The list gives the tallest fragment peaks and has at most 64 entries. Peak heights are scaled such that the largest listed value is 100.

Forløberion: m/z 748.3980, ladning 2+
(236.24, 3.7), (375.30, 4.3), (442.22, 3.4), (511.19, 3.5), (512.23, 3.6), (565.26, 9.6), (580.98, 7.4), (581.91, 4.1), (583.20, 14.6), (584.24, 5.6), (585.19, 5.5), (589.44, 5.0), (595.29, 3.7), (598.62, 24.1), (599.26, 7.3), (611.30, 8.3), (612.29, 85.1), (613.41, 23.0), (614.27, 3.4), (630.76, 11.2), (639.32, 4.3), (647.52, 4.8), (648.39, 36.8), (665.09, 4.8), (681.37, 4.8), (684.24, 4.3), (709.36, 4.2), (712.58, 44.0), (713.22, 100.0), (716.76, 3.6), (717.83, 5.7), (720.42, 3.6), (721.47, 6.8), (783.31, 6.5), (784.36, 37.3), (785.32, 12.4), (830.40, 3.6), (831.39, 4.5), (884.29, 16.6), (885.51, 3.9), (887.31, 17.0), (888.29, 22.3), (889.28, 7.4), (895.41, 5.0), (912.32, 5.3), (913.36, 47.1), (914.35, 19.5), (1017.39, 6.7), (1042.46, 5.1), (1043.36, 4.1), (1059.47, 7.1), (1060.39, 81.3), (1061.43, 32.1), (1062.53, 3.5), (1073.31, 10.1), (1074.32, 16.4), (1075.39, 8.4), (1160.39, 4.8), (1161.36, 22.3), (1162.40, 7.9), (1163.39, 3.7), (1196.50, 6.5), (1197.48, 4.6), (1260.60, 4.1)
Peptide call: AEVK(+8)FEGDTLVNR(+10) (99%)
Modifications: a heavy SILAC label on K4 and a heavy SILAC label on R13
Molecular formula: C52[13C]12H104N12[15N]6O22
Intensity explained: 64%
Backbone bonds with an ion: 8 of 12
From protein: Green fluorescent protein (GFP, P42212)
Residues: 110-122
Organism: Aequorea victoria
Order taken from the database: G7-D8, L10-R13
Ion assignments:
511.19 → y4
565.26 → b5-H2O
583.20 → b5
584.24 → b5 13C
595.29 → y5-NH3
598.62 → y10++
612.29 → y5
613.41 → y5 13C
648.39 → y11++
684.24 → a6
709.36 → y6-H2O
713.22 → y12++
784.36 → y7
785.32 → y7 13C
884.29 → b8
895.41 → y8-H2O
913.36 → y8
914.35 → y8 13C
1042.46 → y9-H2O
1060.39 → y9
1061.43 → y9 13C
1196.50 → y10

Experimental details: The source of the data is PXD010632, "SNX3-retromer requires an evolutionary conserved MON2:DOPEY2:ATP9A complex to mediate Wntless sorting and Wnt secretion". Species of origin: Homo sapiens. Recorded for this sample: strain: RPE-1; material: cell lysate; extract: GFP nanotrap immunoprecipitation; silac channels: GFP (light), GFP-SNX3 (medium), GFP-SNX12 (heavy). Proteolysis was carried out with trypsin. Precursors were fragmented using CID; instrument: LTQ Orbitrap Velos. Expect fragment mass errors of up to 0.5 m/z.